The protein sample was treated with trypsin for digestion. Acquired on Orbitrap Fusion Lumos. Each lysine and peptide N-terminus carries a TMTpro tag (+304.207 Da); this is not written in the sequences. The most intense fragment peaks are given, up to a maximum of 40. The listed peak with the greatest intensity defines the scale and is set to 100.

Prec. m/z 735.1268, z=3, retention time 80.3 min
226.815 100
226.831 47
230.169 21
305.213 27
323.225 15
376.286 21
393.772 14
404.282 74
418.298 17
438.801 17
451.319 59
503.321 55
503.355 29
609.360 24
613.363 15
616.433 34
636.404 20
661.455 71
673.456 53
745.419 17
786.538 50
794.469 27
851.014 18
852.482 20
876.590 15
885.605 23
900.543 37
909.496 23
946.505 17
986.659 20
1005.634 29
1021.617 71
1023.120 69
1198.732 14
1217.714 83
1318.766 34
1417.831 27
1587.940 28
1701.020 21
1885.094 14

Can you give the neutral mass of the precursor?
That works out to 2202.359 Da: (m/z − 1.00728) × 3.

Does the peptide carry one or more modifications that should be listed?
Nope.

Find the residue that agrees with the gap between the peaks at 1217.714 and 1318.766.
The gap comes to 101.052. The residue that fits is threonine (T), residue mass 101.048.

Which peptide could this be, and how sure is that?
VVLGLVTPDEGVIKR
Confidence: 99%
Also possible: none

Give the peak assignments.
305.213: tag ion; 376.286: a1+; 404.282: b1+; 438.801: y5++; 503.321: y6++; 503.355: b2+; 609.360: y8++; 616.433: b3+; 673.456: b4+; 786.538: b5+; 794.469: y12++; 851.014: y13++; 876.590: y5+; 885.605: b6+; 900.543: y14++; 986.659: b7+; 1005.634: y6+; 1198.732: b9+; 1217.714: y8+; 1318.766: y9+; 1417.831: y10+; 1587.940: y12+; 1701.020: y13+
Probable second peptide in the scan: AFISEGM(ox)MQNLPLK, charge 3, m/z 735.07; its peaks: 451.319: y1+; 636.404: b3+; 661.455: y3+; 852.482: b5+; 909.496: b6+